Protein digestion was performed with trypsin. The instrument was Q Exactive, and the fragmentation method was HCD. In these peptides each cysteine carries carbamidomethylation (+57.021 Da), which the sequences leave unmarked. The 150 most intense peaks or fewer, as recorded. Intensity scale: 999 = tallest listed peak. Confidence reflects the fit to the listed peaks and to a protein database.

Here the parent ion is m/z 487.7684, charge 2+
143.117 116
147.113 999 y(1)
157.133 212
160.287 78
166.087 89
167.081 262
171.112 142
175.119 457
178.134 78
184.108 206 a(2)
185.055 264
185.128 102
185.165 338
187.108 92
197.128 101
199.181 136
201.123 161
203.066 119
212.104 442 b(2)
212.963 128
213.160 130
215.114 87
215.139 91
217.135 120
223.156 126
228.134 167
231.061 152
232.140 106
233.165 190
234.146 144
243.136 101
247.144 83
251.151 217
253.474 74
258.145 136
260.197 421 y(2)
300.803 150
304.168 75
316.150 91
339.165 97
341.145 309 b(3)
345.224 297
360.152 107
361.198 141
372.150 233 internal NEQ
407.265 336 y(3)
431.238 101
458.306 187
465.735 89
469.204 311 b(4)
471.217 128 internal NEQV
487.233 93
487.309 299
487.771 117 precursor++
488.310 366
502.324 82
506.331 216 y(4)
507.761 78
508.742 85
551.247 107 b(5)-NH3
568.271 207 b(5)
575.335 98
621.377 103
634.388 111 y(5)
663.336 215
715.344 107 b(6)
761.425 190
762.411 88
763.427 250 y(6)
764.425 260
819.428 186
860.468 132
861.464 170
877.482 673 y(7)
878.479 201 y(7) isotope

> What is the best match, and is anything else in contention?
{"PNEQVFIK": "99%"}

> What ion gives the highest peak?
Peak m/z 147.113 -> y(1): the last residue (K), charge 1+.